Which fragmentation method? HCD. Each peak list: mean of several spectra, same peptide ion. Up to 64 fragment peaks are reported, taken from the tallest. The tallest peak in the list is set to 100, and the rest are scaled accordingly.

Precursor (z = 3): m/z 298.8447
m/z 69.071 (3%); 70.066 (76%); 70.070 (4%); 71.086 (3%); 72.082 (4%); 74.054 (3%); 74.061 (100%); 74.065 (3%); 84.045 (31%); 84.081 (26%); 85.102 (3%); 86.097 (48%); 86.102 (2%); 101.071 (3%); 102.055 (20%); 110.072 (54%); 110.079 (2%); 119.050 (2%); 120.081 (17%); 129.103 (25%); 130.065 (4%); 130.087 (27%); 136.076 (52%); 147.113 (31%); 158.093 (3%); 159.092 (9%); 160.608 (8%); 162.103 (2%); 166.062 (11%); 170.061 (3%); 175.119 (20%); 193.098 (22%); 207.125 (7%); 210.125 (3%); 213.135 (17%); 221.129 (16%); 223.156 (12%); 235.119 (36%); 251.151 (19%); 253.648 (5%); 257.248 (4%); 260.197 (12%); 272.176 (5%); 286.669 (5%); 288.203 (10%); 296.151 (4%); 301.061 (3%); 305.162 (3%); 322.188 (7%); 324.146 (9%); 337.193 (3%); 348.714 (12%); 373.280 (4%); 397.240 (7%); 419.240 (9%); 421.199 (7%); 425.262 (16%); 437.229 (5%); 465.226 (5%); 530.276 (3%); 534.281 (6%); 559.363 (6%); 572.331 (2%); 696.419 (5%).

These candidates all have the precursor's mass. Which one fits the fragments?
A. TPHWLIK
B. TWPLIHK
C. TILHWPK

Pick A, TPHWLIK.

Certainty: almost certain, 99%
Annotation: {"immonium P": 70.066, "y1++": 74.061, "immonium K-NH3": 84.081, "immonium L/I": 86.097, "immonium H": 110.072, "y1-H2O+": 129.103, "y1-NH3+": 130.087, "y1+": 147.113, "immonium W": 159.092, "int. PH-CO": 207.125, "int. PH": 235.119, "y2+": 260.197, "int. HW-CO": 296.151, "int. HW": 324.146, "y5++": 348.714, "y3+": 373.280, "y6++": 397.240, "int. PHW": 421.199, "int. HWL": 437.229, "int. PHWL": 534.281, "y4+": 559.363, "y5+": 696.419}